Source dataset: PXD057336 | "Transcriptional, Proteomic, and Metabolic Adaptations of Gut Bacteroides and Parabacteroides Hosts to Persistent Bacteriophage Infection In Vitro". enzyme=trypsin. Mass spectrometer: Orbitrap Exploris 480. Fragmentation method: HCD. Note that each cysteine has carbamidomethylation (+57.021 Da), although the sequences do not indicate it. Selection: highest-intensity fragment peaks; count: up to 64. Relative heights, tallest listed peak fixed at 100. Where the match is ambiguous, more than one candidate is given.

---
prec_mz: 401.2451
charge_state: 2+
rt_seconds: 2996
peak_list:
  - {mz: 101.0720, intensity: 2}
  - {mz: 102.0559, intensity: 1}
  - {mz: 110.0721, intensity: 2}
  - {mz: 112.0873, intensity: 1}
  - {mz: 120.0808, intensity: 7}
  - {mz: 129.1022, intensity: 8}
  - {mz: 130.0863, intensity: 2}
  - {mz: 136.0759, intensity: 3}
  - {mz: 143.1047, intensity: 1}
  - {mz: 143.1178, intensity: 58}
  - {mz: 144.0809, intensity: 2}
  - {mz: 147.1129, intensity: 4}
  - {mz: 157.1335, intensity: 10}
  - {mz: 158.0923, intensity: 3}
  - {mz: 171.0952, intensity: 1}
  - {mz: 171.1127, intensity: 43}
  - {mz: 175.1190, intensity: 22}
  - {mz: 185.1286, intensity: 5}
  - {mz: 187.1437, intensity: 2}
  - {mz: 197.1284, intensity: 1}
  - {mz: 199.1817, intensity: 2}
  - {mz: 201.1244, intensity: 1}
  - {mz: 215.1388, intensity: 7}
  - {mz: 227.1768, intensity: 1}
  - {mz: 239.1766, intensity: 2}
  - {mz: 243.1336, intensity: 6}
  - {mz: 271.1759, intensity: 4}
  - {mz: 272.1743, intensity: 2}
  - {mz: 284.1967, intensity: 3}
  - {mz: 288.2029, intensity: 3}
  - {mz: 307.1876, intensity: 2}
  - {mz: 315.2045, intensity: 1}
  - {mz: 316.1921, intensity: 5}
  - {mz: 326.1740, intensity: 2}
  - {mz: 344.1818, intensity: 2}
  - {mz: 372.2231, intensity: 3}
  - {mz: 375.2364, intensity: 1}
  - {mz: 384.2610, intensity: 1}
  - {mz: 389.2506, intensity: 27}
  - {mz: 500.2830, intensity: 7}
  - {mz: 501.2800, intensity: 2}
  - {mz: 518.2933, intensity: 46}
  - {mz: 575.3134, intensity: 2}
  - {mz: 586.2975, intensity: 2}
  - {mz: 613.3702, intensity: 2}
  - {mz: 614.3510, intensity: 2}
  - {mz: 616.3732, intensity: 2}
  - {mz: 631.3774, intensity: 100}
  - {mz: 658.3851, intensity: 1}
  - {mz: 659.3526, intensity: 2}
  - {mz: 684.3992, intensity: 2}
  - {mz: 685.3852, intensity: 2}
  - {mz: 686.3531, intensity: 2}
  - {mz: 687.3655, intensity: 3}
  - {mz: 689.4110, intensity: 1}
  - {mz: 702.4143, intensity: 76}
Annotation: [(175.1190, "y1 +R"), (288.2029, "y2 +L"), (389.2506, "y3 +T"), (518.2933, "y4 +E"), (631.3774, "y5 +L"), (316.1921, "y5^2+"), (702.4143, "y6 +A"), (171.1127, "b2 +VA"), (284.1967, "b3 +L"), (158.0923, "y1-17"), (271.1759, "y2-17"), (372.2231, "y3-17"), (500.2830, "y4-18"), (613.3702, "y5-18"), (614.3510, "y5-17"), (307.1876, "y5-18^2+"), (684.3992, "y6-18"), (685.3852, "y6-17"), (143.1178, "a2"), (157.1335, "internal AL-28"), (185.1286, "internal AL"), (187.1437, "internal TL-28"), (197.1284, "internal TL-18"), (215.1388, "internal TL"), (243.1336, "internal LE"), (344.1818, "internal LET"), (102.0559, "E immonium"), (112.0873, "R-17 immonium")]
Suggested sequence: VALETLR
Posterior probability: 0.99
Formula: C35H64N10O11
Precursor error: +0.1 ppm
Matched intensity: 88%
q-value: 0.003
Precursor neutral mass: 800.476 Da
Order not shown by the fragments: none